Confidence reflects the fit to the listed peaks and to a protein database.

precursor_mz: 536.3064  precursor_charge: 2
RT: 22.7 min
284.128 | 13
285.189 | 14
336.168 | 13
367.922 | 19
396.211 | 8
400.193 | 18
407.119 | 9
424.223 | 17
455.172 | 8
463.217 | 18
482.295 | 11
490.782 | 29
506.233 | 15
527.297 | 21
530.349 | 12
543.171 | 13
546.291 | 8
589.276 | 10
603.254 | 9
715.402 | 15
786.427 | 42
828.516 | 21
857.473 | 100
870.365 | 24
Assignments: precursor-H2O 2+ = 527.297 | y7 = 715.402 | y8 = 786.427 | y9 = 857.473
Suggested sequence: TIAAGIPETAK
Reliability: 0.90
Mods: none
Formula: C47H82N12O16
Precursor mass error: +1.0 ppm
Explained intensity: 38%
Bond coverage: 3 of 10
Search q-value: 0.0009
From protein: UPF0283 membrane protein BruAb1_1038 (BruAb1_1038, Q57D97)
Position in protein: 169-179
Organism: Brucella abortus
Order not shown by the fragments: T1-I2, G5-K11

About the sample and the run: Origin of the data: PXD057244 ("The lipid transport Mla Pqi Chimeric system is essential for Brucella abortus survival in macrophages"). Taxonomy: Brucella abortus. Recorded for this sample: material: cell lysate; extract: Strep-tag affinity pull-down of MpcA (MagStrep XT beads). The protease used was trypsin. Measurements were performed with timsTOF Pro as the instrument.